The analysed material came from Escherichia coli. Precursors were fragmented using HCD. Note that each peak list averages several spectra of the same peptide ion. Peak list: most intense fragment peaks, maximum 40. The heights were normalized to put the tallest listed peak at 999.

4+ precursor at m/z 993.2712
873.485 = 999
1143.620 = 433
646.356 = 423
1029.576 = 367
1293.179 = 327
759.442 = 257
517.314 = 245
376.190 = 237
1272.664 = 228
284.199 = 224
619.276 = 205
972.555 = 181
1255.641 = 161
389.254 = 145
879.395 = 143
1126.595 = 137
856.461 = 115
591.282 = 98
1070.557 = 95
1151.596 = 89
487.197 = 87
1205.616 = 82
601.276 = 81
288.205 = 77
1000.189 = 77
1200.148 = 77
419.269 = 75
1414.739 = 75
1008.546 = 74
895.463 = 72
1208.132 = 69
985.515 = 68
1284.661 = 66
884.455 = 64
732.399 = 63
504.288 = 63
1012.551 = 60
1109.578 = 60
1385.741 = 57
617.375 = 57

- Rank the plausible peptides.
  VALYGIDYLMKDKLAQFTSLQADLENGVNLEQTIR
Confidence in the match: 99%
Runners-up: nothing close

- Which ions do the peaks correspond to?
  - 288.21: y2 +IR
- 389.25: y3 +T
- 517.31: y4 +Q
- 646.36: y5 +E
- 759.44: y6 +L
- 873.49: y7 +N
- 972.56: y8 +V
- 1029.58: y9 +G
- 1143.62: y10 +N
- 1272.66: y11 +E
- 1385.74: y12 +L
- 284.20: b3 +VAL
- 504.29: b5 +YG
- 617.38: b6 +I
- 732.40: b7 +D
- 895.46: b8 +Y
- 1008.55: b9 +L
- 1200.15: b21++
- 1293.18: b23++ +AD
- 1000.19: b27+++
- 856.46: y7-NH3
- 1012.55: y9-NH3
- 1126.60: y10-NH3
- 1255.64: y11-NH3
- 1284.66: b23-NH3++

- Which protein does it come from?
  Formate acetyltransferase 1 (pflB, P09373), residues 185 to 219.

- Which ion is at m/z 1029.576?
  The ion observed at m/z 1029.576 is y9. It represents the last 9 residues (GVNLEQTIR), charge 1+.

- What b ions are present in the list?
  b3, b5, b6, b7, b8, b9, b21, b23 and b27.